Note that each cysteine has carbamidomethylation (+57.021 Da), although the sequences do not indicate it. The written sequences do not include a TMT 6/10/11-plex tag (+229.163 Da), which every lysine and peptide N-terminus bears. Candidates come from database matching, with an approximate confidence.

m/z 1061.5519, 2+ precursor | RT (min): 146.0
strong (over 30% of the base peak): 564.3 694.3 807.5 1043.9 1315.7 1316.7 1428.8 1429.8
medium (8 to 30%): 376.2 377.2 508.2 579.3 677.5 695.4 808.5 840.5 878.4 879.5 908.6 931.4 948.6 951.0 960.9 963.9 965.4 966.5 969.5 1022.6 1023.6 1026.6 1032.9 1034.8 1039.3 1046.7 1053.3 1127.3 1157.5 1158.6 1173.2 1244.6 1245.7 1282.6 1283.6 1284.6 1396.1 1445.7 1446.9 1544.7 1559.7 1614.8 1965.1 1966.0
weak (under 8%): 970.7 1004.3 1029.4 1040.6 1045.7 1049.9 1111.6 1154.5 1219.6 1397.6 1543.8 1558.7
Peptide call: FMADIASGMEYLSTK
Confidence: high, 99%
Also possible: none found
PTMs: only the fixed ones
Formula: C89[13C]8H154N18[15N]2O28S2
Theoretical neutral mass: 2121.0892 Da
Precursor mass error: +0.0 ppm
Share of listed intensity explained: 65%
Backbone bonds with an ion: 12 of 14
Species: Homo sapiens
Ion assignments: 376.2 = y1 +K | 564.3 = y3 +ST | 677.5 = y4 +L | 840.5 = y5 +Y | 969.5 = y6 +E | 1157.5 = y8 +GM | 1244.6 = y9 +S | 1315.7 = y10 +A | 1428.8 = y11 +I | 1543.8 = y12 +D | 1614.8 = y13 +A | 508.2 = b2 +FM | 579.3 = b3 +A | 694.3 = b4 +D | 807.5 = b5 +I | 878.4 = b6 +A | 965.4 = b7 +S | 1022.6 = b8 +G | 1282.6 = b10 +ME | 1445.7 = b11 +Y | 1558.7 = b12 +L | 695.4 = b4 isotope | 808.5 = b5 isotope | 879.5 = b6 isotope | 1023.6 = b8 isotope | 1158.6 = y8 isotope | 1245.7 = y9 isotope | 1283.6 = b10 isotope | 1316.7 = y10 isotope | 1429.8 = y11 isotope | 1446.9 = b11 isotope

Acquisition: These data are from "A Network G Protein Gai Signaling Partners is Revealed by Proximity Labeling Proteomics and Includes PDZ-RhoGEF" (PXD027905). Derived from Homo sapiens. Digestion protease: trypsin. Instrument used: Orbitrap Fusion. Fragmentation used: CID. Low-resolution MS/MS; allow 0.5 m/z on fragment masses.